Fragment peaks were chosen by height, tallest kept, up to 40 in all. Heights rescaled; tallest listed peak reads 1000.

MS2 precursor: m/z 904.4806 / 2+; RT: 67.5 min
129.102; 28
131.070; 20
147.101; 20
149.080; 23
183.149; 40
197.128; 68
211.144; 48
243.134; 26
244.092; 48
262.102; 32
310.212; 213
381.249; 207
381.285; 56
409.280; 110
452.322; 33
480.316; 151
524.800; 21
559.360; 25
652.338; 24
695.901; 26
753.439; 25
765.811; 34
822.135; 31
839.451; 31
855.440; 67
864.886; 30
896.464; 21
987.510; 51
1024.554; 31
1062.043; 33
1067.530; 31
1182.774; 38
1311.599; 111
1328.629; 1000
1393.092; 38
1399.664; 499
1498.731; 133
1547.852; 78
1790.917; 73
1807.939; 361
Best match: VPLVAPEDLRDDIIEN [0.90]
Formula: C79H130N20O28
Theoretical neutral mass: 1806.9363 Da
Error: +5.7 ppm
Matched intensity: 82%
Bond coverage: 6 of 15
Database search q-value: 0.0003
Protein: Protein arginine N-methyltransferase 5 (PRMT5, A7YW45)
Residues: 155-170
Organism: Bos taurus
Order not shown by the fragments: V1-P2, P6-D8, L9-I14, E15-N16
Annotation:
183.149 → internal PL-CO
197.128 → b2
211.144 → internal PL
243.134 → internal IE
244.092 → y2-H2O
262.102 → y2
310.212 → b3
381.249 → internal PLVA
381.285 → a4
409.280 → b4
452.322 → a5
480.316 → b5
559.360 → b6-H2O
987.510 → y8
1311.599 → y11-NH3
1328.629 → y11
1399.664 → y12
1498.731 → y13
1807.939 → prec

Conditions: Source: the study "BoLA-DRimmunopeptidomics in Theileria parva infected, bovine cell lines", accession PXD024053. Sample source (organism): Bos taurus. Which protease was used? None; the peptides were measured undigested.